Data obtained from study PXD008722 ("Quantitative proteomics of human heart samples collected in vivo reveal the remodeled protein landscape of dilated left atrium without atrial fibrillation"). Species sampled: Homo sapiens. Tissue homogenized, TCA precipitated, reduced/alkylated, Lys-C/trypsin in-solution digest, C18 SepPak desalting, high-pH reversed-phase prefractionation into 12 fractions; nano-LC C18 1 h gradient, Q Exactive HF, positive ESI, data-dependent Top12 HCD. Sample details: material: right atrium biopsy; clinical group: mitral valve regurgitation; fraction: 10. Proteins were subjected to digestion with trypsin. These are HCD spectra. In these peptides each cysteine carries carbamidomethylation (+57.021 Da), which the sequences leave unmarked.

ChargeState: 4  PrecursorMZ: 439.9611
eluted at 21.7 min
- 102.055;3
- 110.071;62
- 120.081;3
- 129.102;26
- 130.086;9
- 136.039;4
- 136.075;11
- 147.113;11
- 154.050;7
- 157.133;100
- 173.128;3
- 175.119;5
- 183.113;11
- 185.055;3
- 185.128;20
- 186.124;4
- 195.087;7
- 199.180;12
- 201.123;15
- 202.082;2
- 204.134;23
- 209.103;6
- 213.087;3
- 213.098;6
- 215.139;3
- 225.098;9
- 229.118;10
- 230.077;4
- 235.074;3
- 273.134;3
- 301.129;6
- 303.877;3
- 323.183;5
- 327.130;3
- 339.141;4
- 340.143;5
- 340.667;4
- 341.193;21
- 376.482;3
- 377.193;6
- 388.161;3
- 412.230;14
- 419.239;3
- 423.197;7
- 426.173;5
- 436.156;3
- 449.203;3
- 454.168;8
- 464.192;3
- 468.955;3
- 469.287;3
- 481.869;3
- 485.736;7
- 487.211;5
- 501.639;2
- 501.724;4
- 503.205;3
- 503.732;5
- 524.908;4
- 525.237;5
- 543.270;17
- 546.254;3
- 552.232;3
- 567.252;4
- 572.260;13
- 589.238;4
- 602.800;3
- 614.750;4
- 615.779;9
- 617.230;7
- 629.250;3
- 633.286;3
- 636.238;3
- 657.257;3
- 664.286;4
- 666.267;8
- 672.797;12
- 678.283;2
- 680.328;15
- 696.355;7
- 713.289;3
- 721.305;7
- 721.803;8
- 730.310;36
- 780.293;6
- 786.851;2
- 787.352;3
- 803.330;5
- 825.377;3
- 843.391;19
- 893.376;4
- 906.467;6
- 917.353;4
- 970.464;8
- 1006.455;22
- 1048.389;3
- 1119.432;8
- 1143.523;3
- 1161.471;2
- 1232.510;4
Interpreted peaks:
110.07 → immonium H
129.10 → y1-H2O
130.09 → y1-NH3
136.08 → immonium Y
147.11 → y1
157.13 → a2
185.13 → b2
186.12 → y2-H2O
195.09 → int(HG)
201.12 → int(LN(deam)-CO)
202.08 → int(NS)
204.13 → y2
209.10 → int(AH)
225.10 → int(SH)
229.12 → int(LN(deam))
230.08 → int(N(deam)N)
273.13 → int(HY-CO)
301.13 → int(HY)
323.18 → y3-H2O
339.14 → int(NSH)
340.14 → int(HMA)
340.67 → y6++
341.19 → y3
388.16 → int(SHY)
412.23 → y4
449.20 → b11+++
454.17 → int(N(deam)NSH)
464.19 → int(HYY)
487.21 → y12+++
503.21 → int(YHMA)
503.73 → y8++
524.91 → y13+++
525.24 → y13+++ 13C
543.27 → y5
572.26 → y9++
615.78 → y10++
672.80 → y11++
680.33 → y6
721.31 → y12-H2O++
721.80 → y12-NH3++
730.31 → y12++
786.85 → y13++
787.35 → y13++ 13C
843.39 → y7
1006.46 → y8
1143.52 → y9
Peptide candidates:
1. ALLN(deam)NSHYYHMAHGK: probable
Modified residues: deamidation on N4 | Chemical formula: C78H113N23O22S | Matched intensity: 71% | Bond coverage: 13 of 14 | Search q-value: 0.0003 | From protein: Dihydrolipoyl dehydrogenase, mitochondrial (DLD, P09622) | Protein positions: 90-104 | Species: Homo sapiens | Neutral mass: 1755.815 Da | Residues the ladder does not order: A1-L2